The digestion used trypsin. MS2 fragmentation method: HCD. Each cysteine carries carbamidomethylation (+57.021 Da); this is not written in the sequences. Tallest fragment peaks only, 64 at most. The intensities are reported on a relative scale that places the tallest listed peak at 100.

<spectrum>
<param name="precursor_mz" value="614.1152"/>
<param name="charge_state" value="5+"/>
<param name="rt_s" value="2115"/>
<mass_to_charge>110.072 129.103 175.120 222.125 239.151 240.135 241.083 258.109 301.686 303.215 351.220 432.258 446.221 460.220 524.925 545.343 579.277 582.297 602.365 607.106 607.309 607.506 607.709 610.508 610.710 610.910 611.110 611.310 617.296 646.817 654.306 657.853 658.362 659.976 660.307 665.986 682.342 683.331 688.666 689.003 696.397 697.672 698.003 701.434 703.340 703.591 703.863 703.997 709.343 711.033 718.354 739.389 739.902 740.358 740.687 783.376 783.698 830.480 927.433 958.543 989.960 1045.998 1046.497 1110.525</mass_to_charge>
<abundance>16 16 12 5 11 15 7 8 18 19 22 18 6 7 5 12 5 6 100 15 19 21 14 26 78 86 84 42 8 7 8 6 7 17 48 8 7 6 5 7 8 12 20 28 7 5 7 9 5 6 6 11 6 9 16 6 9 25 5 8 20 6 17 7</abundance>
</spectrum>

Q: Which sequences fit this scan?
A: QKNLEEGHSSTVAAHYNELQEVGLEKR (0.99)

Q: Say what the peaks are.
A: 110.072 = Imm-H | 175.120 = y1 | 239.151 = b2-H2O | 240.135 = b2-NH3 | 258.109 = internal QE | 301.686 = y5++ | 303.215 = y2 | 351.220 = y6++ | 432.258 = y3 | 460.220 = b8-NH3++ | 545.343 = y4 | 602.365 = y5 | 610.508 = precursor-H2O^5 | 610.710 = precursor-NH3^5 | 610.910 = precursor-NH3^5 isotope | 611.110 = precursor-NH3^5 2nd isotope | 611.310 = precursor-NH3^5 3rd isotope | 646.817 = b12-H2O++ | 657.853 = y11++ | 665.986 = b18+++ | 682.342 = b13-H2O++ | 701.434 = y6 | 711.033 = y19+++ | 718.354 = b14-NH3++ | 739.389 = y12++ | 830.480 = y7 | 958.543 = y8 | 989.960 = b18-NH3++ | 1045.998 = b19-H2O++ | 1046.497 = b19-NH3++ | 1110.525 = b10